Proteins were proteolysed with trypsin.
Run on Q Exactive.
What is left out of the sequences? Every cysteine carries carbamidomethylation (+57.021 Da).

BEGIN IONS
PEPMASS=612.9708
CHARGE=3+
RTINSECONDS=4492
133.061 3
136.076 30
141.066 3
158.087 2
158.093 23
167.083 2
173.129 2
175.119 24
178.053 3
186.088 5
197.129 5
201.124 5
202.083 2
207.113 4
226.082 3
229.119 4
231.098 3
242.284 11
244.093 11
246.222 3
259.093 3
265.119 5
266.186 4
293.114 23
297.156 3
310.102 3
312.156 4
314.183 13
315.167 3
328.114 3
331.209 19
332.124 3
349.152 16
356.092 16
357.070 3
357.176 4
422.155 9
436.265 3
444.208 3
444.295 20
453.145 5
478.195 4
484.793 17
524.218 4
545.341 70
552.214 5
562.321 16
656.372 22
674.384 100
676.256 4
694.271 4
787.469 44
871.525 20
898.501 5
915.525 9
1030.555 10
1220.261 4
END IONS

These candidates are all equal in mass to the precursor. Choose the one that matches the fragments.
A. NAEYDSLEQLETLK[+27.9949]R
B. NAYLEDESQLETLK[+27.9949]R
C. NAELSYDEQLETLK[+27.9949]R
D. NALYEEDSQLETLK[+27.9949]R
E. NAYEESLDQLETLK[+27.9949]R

Option: E; peptide: NAYEESLDQLETLK[+27.9949]R. Match counts for b and y ions: 9 for A, 9 for B, 8 for C, 8 for D and 12 for E.

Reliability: probable, 90%
Peak labels:
- 175.119: y1
- 331.209: y2
- 444.295: y3
- 545.341: y4
- 674.384: y5
- 787.469: y6
- 915.525: y7
- 1030.555: y8
- 186.088: b2
- 349.152: b3
- 478.195: b4
- 694.271: b6
- 314.183: y2-NH3
- 656.372: y5-H2O
- 898.501: y7-NH3
- 332.124: b3-NH3
- 676.256: b6-H2O
- 158.093: a2
- 173.129: SL-CO internal
- 201.124: SL internal
- 229.119: LD internal
- 231.098: ET internal
- 244.093: DQ internal
- 259.093: EE internal
- 265.119: YE-CO internal
- 293.114: YE internal
- 357.176: LDQ internal
- 422.155: YEE internal
- 444.208: SLDQ internal
- 136.076: immonium Y